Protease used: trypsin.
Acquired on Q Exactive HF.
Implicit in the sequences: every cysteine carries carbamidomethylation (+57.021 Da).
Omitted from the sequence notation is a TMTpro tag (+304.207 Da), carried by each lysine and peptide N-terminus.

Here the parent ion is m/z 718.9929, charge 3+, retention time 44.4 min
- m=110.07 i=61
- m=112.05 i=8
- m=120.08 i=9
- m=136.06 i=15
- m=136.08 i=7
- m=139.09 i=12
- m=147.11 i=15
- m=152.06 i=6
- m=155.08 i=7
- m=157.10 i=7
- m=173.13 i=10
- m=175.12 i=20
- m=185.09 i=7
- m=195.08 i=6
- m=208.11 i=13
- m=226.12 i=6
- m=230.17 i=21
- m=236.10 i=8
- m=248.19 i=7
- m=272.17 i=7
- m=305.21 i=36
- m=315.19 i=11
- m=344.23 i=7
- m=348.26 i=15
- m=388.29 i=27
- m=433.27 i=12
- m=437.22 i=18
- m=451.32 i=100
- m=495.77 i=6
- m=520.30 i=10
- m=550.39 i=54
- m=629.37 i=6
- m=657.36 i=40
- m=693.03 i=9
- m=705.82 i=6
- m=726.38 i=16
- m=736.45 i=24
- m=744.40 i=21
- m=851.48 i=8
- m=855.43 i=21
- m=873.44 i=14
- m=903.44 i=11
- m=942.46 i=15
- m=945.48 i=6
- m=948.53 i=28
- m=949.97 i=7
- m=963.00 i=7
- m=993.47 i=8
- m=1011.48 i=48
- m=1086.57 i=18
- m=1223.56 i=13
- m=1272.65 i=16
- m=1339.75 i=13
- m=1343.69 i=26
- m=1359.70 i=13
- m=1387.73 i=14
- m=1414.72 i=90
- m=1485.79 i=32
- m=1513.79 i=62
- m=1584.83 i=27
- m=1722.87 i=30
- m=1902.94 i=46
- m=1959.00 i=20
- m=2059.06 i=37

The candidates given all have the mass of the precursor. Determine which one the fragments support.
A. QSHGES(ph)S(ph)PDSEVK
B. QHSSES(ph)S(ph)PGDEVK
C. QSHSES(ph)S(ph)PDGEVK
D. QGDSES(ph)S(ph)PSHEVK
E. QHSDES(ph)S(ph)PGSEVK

QSHSES(ph)S(ph)PDGEVK, listed as C.

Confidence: 0.99
Peak labels:
110.07 Imm-H
305.21 whole tag
433.27 b1
437.22 b5^2
451.32 y1
520.30 b2
550.39 y2
629.37 a3
657.36 b3
726.38 b4-18
736.45 y4
744.40 b4
851.48 y5
855.43 b5-18
873.44 b5
942.46 b6-98
948.53 y6